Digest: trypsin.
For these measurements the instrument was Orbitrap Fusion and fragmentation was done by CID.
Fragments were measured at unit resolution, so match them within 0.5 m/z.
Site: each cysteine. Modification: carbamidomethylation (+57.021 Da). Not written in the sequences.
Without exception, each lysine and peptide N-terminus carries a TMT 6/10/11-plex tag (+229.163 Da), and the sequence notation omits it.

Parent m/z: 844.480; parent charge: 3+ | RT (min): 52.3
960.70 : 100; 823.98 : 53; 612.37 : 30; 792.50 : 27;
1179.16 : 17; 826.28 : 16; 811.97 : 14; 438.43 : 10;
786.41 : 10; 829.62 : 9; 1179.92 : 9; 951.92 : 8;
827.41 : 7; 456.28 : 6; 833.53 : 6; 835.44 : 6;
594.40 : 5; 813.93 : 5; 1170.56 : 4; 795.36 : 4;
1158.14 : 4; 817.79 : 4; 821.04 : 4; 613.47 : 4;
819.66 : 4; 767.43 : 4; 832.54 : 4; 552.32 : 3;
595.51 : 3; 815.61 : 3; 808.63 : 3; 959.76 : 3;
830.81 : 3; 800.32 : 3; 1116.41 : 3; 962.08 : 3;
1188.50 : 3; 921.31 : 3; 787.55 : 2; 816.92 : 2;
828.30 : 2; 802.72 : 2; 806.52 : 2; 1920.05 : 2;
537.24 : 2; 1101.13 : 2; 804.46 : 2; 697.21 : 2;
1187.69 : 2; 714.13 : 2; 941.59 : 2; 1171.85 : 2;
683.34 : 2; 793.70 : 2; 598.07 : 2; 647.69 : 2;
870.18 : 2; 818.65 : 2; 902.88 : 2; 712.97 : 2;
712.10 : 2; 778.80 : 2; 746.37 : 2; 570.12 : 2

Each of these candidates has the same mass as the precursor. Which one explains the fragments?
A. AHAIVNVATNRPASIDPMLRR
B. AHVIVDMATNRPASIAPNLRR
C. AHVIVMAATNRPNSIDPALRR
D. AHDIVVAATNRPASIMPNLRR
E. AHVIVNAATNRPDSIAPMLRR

C, peptide AHVIVMAATNRPNSIDPALRR. Matched b and y ions by option: 8 for A, 8 for B, 17 for C, 7 for D and 9 for E.

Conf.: 99%
Assignments:
612.37 → y5
826.28 → y15^2
941.59 → y17^2
1116.41 → y20^2
438.43 → b2
1920.05 → b16
960.70 → b16^2
1179.16 → b20^2
951.92 → b16-18^2 or b7
613.47 → y5 M+1